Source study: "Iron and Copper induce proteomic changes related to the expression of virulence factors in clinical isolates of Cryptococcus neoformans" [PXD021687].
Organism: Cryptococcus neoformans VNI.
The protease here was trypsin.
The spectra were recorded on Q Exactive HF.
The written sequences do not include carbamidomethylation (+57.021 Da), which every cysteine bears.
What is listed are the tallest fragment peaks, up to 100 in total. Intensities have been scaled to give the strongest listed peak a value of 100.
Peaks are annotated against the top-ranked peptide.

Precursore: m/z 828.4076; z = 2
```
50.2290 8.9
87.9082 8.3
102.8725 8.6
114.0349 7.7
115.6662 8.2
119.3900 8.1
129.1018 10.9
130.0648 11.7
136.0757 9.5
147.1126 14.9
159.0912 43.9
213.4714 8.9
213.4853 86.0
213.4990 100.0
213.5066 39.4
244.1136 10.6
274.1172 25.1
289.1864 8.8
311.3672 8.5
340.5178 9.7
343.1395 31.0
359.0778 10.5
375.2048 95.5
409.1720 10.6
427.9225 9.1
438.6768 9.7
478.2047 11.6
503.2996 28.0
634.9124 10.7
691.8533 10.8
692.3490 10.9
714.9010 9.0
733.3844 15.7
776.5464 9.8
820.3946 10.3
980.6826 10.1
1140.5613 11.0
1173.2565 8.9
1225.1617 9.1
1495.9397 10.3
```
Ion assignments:
y1 +K: 147.11
y3 +PM: 375.20
y4 +K: 503.30
y6 +TE: 733.38
y12²⁺: 691.85
b2 +WS: 274.12
y1-H2O: 129.10
b3-H2O: 343.14
internal-SSYA: 409.17
imm(Y): 136.08
imm(W): 159.09
y12²⁺ 13C: 692.35
Top hit: WSSYAQSLTEKPMK, probability 0.90
Molecular formula: C74H114N18O23S | Bonds covered: 5 of 13 | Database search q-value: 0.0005 | Neutral mass: 1654.801 Da